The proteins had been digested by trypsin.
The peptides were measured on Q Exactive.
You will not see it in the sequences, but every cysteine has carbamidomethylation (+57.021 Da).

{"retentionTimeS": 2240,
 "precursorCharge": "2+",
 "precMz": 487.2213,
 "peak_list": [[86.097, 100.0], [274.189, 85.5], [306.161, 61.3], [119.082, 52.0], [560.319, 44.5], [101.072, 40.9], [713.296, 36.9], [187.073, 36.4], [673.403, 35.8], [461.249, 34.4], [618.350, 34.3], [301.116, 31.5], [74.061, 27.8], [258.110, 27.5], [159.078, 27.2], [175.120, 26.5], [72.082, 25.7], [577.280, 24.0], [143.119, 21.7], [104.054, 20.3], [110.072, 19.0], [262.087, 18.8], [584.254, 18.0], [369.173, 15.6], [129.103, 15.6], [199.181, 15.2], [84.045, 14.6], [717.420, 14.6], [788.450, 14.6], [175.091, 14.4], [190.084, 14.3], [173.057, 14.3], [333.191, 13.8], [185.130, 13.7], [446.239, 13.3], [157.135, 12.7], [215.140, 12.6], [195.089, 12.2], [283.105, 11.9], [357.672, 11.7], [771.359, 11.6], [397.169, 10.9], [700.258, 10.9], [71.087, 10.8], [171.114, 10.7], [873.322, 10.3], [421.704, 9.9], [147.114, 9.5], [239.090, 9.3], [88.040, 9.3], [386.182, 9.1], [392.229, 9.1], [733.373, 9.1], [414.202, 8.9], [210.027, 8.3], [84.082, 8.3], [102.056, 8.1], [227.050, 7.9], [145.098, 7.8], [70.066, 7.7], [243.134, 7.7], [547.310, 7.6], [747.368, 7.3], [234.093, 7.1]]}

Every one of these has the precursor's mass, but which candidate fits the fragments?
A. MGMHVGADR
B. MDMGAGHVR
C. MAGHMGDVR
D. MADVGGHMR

C, namely MAGHMGDVR. Ion types: b and y; matched: 2 for A, 4 for B, 10 for C and 5 for D.

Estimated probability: 99%
Assigned peaks: y1 (175.120) | y2 (274.189) | y4 (446.239) | y5 (577.280) | y6^2+ (357.672) | y7 (771.359) | y7^2+ (386.182) | y8^2+ (421.704) | b4 (397.169) | b7 (700.258) | b4-18^2+ (190.084) | a2 (175.091) | a4 (369.173) | Imm-V (72.082) | Imm-D (88.040) | Imm-M (104.054) | Imm-H (110.072)